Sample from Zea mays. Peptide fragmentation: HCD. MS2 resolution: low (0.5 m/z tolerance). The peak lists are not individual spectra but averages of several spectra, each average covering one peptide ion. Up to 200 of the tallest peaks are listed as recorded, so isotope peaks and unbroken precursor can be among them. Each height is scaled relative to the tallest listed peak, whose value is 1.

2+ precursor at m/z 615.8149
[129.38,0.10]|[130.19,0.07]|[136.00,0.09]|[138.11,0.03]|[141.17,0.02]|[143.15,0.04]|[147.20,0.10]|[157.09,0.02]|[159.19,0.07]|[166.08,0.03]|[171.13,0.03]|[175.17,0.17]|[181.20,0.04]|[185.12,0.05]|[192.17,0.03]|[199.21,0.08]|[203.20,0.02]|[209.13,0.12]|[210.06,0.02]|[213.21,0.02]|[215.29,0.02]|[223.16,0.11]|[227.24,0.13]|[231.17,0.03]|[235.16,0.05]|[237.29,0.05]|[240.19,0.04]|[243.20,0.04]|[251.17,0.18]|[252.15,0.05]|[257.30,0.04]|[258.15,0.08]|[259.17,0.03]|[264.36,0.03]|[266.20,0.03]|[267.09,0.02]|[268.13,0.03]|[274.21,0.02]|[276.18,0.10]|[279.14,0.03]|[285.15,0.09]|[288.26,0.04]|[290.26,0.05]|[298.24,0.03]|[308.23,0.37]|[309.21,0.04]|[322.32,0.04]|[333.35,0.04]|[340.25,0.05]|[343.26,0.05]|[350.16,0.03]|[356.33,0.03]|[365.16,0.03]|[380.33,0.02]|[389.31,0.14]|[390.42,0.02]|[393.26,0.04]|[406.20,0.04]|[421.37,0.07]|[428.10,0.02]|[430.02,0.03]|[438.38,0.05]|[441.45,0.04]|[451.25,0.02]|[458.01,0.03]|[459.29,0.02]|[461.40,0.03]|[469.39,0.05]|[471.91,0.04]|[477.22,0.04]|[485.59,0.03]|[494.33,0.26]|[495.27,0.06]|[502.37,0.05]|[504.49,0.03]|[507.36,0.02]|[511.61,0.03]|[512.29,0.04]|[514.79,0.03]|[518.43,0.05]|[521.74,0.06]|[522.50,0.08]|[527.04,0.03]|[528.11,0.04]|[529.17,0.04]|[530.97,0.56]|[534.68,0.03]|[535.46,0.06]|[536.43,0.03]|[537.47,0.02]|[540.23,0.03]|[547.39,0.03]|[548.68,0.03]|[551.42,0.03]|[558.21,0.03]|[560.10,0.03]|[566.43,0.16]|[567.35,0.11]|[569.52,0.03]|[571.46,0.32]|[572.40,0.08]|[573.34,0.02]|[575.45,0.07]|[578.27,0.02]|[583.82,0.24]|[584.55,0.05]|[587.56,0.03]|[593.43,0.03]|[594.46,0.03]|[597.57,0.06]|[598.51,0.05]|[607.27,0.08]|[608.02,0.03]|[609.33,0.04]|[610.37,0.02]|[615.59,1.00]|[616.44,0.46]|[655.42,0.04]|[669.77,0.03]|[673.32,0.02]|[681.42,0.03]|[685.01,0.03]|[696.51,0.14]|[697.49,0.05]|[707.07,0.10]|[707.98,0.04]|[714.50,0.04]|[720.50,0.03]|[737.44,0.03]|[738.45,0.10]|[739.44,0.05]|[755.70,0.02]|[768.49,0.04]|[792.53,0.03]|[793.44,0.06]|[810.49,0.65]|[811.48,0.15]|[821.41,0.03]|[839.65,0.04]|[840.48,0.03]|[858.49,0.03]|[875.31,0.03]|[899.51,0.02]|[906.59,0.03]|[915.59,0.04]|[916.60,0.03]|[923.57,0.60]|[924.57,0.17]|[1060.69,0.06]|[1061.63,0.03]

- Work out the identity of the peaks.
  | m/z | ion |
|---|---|
| 175.17 | y1 |
| 276.18 | y2 |
| 494.33 | y4 |
| 609.33 | y5 |
| 696.51 | y6 |
| 810.49 | y7 |
| 923.57 | y8 |
| 1060.69 | y9 |
| 530.97 | y9²⁺ |
| 566.43 | y10²⁺ |
| 171.13 | b2 |
| 308.23 | b3 |
| 421.37 | b4 |
| 535.46 | b5 |
| 737.44 | b7 |
| 258.15 | y2-H2O |
| 793.44 | y7-NH3 |
| 290.26 | b3-H2O |
| 143.15 | a2 |
| 495.27 | y4 iso1 |
| 697.49 | y6 iso1 |
| 811.48 | y7 iso1 |
| 924.57 | y8 iso1 |
| 1061.63 | y9 iso1 |

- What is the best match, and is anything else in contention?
  VAHLNSDAFTR
Reliability: secure
Lower-ranked matches: none

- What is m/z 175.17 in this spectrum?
  Peak m/z 175.17 -> y1: the last residue (R), charge 1+.

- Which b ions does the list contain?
  b2, b3, b4, b5 and b7.

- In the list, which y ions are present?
  y1, y2, y4, y5, y6, y7, y8, y9 and y10.